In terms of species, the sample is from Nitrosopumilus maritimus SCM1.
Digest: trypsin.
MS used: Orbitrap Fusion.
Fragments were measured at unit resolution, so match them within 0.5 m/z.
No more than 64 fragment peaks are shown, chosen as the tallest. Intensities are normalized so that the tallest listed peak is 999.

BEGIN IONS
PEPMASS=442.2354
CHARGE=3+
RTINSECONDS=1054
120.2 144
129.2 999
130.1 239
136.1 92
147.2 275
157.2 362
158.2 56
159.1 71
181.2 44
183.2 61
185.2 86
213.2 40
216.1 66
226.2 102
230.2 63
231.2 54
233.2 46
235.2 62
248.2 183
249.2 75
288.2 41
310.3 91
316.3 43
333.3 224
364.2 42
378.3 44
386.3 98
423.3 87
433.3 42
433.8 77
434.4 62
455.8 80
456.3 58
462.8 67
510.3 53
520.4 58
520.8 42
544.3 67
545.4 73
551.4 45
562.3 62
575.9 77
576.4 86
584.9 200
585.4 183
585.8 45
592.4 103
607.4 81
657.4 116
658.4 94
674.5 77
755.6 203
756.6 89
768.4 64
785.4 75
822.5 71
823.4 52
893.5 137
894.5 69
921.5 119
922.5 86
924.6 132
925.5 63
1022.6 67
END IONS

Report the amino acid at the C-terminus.
Residue: lysine (K).

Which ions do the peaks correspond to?
* 147.2 = y1
* 248.2 = y2
* 510.3 = y4
* 607.4 = y5
* 455.8 = y7^2
* 520.4 = y8^2
* 584.9 = y9^2
* 423.3 = y10^3
* 157.2 = b2
* 562.3 = b5
* 230.2 = y2-18
* 893.5 = y7-17
* 544.3 = b5-18
* 129.2 = a2 or y1-18
* 120.2 = imm(F)
* 136.1 = imm(Y)
* 894.5 = y7-17 isotope

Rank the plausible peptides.
GVEEFRPYVTK
Confidence: near certain, 99%

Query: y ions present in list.
y1, y2, y4, y5, y7, y8, y9 and y10.

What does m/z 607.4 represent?
The ion observed at m/z 607.4 is y5. It represents the last 5 residues (PYVTK), charge 1+.

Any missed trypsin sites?
The peptide contains none.

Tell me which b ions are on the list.
b2 and b5.